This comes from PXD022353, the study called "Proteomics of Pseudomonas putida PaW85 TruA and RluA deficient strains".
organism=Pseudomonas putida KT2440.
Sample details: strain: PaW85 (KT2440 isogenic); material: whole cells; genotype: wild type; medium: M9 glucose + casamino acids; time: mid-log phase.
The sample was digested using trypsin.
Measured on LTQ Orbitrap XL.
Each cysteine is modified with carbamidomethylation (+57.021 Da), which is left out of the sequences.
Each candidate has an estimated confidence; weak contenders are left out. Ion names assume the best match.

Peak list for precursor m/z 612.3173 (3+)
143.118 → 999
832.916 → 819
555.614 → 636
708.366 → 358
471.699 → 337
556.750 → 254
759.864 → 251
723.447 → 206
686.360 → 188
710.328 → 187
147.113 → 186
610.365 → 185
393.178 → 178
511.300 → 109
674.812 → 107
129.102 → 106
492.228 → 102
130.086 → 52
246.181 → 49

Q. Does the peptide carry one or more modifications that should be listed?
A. None to report.

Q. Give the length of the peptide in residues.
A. 16 residues.

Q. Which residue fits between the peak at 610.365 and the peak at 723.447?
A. A residue mass of 113.084, that of leucine or isoleucine (L/I), matches the observed gap of 113.082.

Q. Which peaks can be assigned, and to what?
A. 147.11: y(1) +K | 246.18: y(2) +V | 511.30: y(5) +GHA | 610.37: y(6) +V | 723.45: y(7) +I | 832.92: y(14)^2+ | 555.61: y(14)^3+ | 686.36: b(6) | 492.23: b(8)^2+ +CH | 556.75: b(9)^2+ +E | 759.86: b(13)^2+ | 129.10: y(1)-H2O | 130.09: y(1)-NH3 | 143.12: a(2)

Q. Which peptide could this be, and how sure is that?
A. GLPFRDCHEIVGHAVK, 0.99